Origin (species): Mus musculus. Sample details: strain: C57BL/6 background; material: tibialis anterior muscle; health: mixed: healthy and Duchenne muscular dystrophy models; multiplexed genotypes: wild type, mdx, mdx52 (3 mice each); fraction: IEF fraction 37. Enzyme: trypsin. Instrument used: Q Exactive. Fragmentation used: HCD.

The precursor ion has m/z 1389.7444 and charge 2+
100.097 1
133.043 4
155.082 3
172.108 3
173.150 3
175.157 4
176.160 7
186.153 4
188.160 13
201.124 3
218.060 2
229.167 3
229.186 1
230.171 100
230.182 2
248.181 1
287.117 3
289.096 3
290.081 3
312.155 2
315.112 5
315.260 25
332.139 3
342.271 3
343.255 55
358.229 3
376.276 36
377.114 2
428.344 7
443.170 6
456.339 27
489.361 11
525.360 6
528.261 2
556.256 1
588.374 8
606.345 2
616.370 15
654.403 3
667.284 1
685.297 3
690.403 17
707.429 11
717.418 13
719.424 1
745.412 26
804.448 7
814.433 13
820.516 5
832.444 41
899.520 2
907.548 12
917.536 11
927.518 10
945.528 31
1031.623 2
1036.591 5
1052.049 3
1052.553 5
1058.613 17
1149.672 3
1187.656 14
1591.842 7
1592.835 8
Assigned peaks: y1 +K[+229.1629] 376.276, y2 +I 489.361, y3 +W[+31.9898] 707.429, y4 +L 820.516, y5 +S 907.548, y6 +E 1036.591, y7 +L 1149.672, y11 1591.842, b1 +[+229.1629]-L 343.255, b2 +L 456.339, b3 +C[+57.0215] 616.370, b4 +E 745.412, b5 +S 832.444, b6 +L 945.528, b7 +L 1058.613, b8 +E 1187.656, y3-NH3 690.403, b5-H2O 814.433, b6-H2O 927.518, a1 315.260, a2 428.344, a3 588.374, a4 717.418, a5 804.448, a6 917.536, int(PG) 155.082, int(SL) 201.124, int(GC[+57.0215]) 218.060, int(C[+57.0215]Q) 289.096, int(C[+57.0215]E) 290.081, int(PGC[+57.0215]) 315.112, int(C[+57.0215]ES) 377.114, int(PGC[+57.0215]Q) 443.170, int(PGC[+57.0215]QL) 556.256, int(PGC[+57.0215]QLE) 685.297, immonium C(cam) 133.043, intact tag 230.171, y11 13C 1592.835
Best match: [+229.1629]-LLC[+57.0215]ESLLEPGC[+57.0215]QLESLW[+31.9898]IK[+229.1629], probability 90%
Molecular formula: C118[13C]8H206N26[15N]2O37S2
Calculated mass: 2777.4749 Da
Error: -0.2 ppm
Share of listed intensity explained: 87%
Cleavages seen: 15 of 18
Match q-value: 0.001
Protein's organism: Mus musculus
Observed mass: 2777.474 Da
Residues whose order the peaks leave open: P9-Q12